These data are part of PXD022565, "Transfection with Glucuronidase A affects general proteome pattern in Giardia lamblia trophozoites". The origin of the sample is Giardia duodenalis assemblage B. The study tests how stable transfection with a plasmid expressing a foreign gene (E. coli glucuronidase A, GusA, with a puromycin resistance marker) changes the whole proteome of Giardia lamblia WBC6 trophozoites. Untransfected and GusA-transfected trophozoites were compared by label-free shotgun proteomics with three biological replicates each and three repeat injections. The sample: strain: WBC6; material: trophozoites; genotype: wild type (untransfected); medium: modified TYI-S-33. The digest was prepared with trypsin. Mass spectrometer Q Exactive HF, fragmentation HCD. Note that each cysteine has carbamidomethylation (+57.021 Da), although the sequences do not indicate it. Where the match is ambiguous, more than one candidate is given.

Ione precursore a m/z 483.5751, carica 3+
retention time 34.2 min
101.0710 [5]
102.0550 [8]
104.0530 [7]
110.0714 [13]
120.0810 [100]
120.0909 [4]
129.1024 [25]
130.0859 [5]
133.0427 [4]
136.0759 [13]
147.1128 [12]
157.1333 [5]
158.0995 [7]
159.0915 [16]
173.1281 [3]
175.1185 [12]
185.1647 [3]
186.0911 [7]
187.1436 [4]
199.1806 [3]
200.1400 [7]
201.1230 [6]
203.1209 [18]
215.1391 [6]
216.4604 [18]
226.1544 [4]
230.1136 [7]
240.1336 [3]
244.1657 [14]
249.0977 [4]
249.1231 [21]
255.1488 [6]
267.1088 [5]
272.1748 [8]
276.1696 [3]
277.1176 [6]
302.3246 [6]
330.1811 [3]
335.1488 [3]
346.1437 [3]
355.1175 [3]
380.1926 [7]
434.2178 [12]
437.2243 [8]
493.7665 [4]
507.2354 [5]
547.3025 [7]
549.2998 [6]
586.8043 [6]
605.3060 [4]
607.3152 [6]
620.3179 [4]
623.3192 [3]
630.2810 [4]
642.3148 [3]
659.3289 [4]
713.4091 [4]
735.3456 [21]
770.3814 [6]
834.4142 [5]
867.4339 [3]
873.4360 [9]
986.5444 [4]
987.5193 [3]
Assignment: FEWLCGHFKPK [near certain]
Molecular formula: C70H97N17O15S
Calculated mass: 1447.7071 Da
Mass error: -2.5 ppm
Backbone bonds with an ion: 6 of 10
Measured neutral mass: 1447.703 Da
Stretches of unproven order: F1-E2, G6-K9
Fragment annotation: 102.0550 = immonium E, 110.0714 = immonium H, 120.0810 = immonium F, 129.1024 = y1-H2O, 130.0859 = y1-NH3, 133.0427 = immonium C(cam), 147.1128 = y1, 159.0915 = immonium W, 226.1544 = y2-H2O, 244.1657 = y2, 249.1231 = a2, 277.1176 = b2, 355.1175 = internal CGH, 437.2243 = y7++, 493.7665 = y8++, 586.8043 = y9++, 642.3148 = y10-H2O++, 713.4091 = y6, 873.4360 = y7
Apparently also in the isolation window: EHIVSGFQIVCR, 3+, precursor 482.25. Ions: 175.1185 = y1, 267.1088 = b2, 335.1488 = y2, 380.1926 = b3, 434.2178 = y3, 547.3025 = y4, 623.3192 = b6, 770.3814 = b7